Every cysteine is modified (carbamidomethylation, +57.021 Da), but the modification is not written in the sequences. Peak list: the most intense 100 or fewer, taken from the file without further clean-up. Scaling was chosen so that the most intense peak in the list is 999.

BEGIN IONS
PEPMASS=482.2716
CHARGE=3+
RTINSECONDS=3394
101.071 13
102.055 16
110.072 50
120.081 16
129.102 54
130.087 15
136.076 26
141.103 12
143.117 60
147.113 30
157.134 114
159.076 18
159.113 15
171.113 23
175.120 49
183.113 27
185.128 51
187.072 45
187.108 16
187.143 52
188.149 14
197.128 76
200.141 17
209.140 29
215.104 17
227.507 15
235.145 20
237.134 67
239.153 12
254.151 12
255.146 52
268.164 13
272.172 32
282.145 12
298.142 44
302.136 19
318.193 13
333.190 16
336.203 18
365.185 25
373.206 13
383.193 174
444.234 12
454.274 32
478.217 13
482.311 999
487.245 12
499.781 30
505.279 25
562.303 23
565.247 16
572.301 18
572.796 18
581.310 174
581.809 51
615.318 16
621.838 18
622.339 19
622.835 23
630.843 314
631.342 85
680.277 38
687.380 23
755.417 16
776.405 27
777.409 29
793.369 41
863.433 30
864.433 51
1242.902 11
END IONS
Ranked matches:
- AIVYSRIHGVSSR, probability 99%
Modifications: none; Chemical formula: C63H105N21O18; Theoretical neutral mass: 1443.7946 Da; Matched intensity: 30%; Bonds covered: 7 of 12; Source protein: Prohibitin-2 (PHB2, P50085); Protein positions: 67-79; Species: Saccharomyces cerevisiae; Measured neutral mass: 1443.793 Da
Assignments: 110.072 [immonium H]; 136.076 [immonium Y]; 157.134 [a2]; 175.120 [y1]; 185.128 [b2]; 499.781 [y9^2]; 505.279 [y5]; 572.301 [y10-18^2]; 581.310 [y10^2]; 581.809 [y10^2 isotope]; 621.838 [y11-18^2]; 622.339 [y11-17^2]; 630.843 [y11^2]; 631.342 [y11^2 isotope]; 687.380 [y12^2]; 755.417 [y7]

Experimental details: Source organism: Saccharomyces cerevisiae. Sample details: material: mitochondria. The proteins had been digested by trypsin. Data acquired on Orbitrap Exploris 480.